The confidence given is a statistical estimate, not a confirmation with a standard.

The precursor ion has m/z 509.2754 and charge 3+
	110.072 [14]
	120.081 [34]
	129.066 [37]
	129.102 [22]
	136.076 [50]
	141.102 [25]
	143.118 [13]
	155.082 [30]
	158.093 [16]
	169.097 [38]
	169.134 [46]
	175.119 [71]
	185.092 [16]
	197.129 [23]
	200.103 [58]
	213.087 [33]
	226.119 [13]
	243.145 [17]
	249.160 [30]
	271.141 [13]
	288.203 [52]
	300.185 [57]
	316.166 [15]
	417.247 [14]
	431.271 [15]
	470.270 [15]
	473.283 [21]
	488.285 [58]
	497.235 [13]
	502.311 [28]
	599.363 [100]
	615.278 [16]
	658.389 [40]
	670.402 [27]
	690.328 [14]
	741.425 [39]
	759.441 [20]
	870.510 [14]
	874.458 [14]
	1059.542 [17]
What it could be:
* AGAAPVGQDTGLAEIR | 90%
PTMs: none
Theoretical neutral mass: 1524.7896 Da
Precursor mass error: +9.7 ppm
Matched intensity: 42%
Backbone bonds with an ion: 11 of 15
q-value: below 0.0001
Taxon: Streptomyces peucetius
Neutral mass: 1524.804 Da
Fragment assignments: 129.066 (b2+); 158.093 (y1-NH3+); 175.119 (y1+); 200.103 (b3+); 243.145 (a4+); 271.141 (b4+); 288.203 (y2+); 417.247 (y3+); 470.270 (y4-H2O+); 488.285 (y4+); 497.235 (internal-PVGQD); 658.389 (y6+); 741.425 (y7-H2O+); 759.441 (y7+); 874.458 (y8+); 1059.542 (y10+)

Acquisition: Sample origin: Streptomyces peucetius subsp. caesius. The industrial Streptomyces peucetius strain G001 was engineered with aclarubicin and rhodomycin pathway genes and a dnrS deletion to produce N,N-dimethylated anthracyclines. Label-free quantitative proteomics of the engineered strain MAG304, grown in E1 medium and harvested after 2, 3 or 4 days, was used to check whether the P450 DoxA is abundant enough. Proteins were cut into peptides with trypsin. Acquisition details: instrument Q Exactive HF, fragmentation HCD.